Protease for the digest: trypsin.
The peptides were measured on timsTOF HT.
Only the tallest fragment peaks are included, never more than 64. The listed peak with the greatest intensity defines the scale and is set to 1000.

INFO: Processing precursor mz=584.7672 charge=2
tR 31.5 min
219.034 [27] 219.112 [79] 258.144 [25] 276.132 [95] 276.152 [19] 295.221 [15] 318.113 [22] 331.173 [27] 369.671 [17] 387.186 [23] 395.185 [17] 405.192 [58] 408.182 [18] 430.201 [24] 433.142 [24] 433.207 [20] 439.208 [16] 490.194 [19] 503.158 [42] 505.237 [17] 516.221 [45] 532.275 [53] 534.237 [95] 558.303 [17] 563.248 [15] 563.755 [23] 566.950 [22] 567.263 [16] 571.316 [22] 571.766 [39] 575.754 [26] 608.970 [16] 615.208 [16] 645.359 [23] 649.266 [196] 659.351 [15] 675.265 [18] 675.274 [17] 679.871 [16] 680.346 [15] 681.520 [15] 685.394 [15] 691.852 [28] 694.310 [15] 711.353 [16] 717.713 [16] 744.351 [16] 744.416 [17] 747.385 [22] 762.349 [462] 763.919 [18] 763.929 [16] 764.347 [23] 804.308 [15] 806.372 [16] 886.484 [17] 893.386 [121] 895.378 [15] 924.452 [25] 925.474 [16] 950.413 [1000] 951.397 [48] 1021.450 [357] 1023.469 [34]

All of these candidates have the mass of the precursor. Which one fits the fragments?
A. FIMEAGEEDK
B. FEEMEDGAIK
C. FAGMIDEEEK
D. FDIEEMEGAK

FAGMIDEEEK, option C. Per candidate, the matched b and y ions number 1 for A, 1 for B, 10 for C and 2 for D.

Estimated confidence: 0.99
Interpreted peaks: 950.413 is y8, 762.349 is y6, 1021.450 is y9, 649.266 is y5, 893.386 is b8, 534.237 is y4, 276.132 is b3, 219.112 is b2, 405.192 is y3, 516.221 is y4-H2O, 503.158 is internal-DEEE, 575.754 is precursor-H2O++, 258.144 is y2-H2O, 387.186 is y3-H2O, 276.152 is y2, 744.351 is y6-H2O